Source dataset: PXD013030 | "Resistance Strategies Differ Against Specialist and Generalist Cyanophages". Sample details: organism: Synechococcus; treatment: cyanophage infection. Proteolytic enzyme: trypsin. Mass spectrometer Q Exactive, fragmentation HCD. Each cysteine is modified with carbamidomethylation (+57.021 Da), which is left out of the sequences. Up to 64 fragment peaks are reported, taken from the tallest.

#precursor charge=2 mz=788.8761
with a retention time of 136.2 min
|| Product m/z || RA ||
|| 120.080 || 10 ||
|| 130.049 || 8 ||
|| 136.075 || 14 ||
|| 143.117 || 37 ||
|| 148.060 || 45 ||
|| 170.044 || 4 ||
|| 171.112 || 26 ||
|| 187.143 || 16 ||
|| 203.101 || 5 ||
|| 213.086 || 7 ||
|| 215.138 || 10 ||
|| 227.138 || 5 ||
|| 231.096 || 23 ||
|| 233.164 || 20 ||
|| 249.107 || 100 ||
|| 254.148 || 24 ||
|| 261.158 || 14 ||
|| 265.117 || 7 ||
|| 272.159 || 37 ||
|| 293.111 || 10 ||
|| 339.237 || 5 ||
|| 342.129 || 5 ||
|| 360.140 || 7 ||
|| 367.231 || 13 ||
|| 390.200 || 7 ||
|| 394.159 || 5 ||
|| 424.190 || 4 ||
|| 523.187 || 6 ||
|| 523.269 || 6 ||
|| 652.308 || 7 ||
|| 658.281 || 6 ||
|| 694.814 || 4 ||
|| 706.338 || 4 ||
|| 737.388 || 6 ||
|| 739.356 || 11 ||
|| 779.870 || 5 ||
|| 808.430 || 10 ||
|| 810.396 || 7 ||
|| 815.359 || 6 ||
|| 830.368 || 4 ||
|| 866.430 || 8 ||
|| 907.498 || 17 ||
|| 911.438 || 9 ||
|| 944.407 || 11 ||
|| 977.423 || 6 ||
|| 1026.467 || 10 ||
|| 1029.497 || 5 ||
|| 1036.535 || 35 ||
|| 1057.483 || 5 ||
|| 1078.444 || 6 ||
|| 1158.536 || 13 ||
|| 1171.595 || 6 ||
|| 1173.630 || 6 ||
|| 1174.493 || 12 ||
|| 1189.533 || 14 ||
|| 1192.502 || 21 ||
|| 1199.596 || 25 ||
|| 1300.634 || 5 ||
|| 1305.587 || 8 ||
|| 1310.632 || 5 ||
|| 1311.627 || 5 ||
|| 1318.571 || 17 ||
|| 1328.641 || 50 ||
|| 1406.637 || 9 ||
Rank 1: GITINTAHVEYETE (prob. 98%)
Mods: none | Error: -2.5 ppm | Explained intensity: 70% | Backbone bonds with an ion: 10 of 13 | Measured neutral mass: 1575.738 Da | Cleavage: one end was not made by the enzyme | Residues the ladder does not order: G1-I2, N5-T6, A7-H8
Fragment matches: 130.049 = y(1)-H2O+, 136.075 = immonium Y, 143.117 = a(2)+, 148.060 = y(1)+, 171.112 = b(2)+, 187.143 = int(IT-CO), 215.138 = int(IT), 231.096 = y(2)-H2O+, 249.107 = y(2)+, 254.148 = b(3)-H2O+, 265.117 = int(EY-CO), 272.159 = b(3)+, 293.111 = int(EY), 360.140 = y(3)-H2O+, 367.231 = b(4)-H2O+, 394.159 = int(YET), 424.190 = int(NTAH), 694.814 = y(12)-H2O++, 706.338 = b(13)-H2O++, 779.870 = prec-H2O++, 808.430 = b(8)+, 907.498 = b(9)+, 977.423 = y(8)+, 1036.535 = b(10)+, 1174.493 = y(10)-H2O+, 1192.502 = y(10)+, 1199.596 = b(11)+, 1305.587 = y(11)+, 1310.632 = b(12)-H2O+, 1311.627 = b(12)-H2O+ isotope, 1328.641 = b(12)+, 1406.637 = y(12)+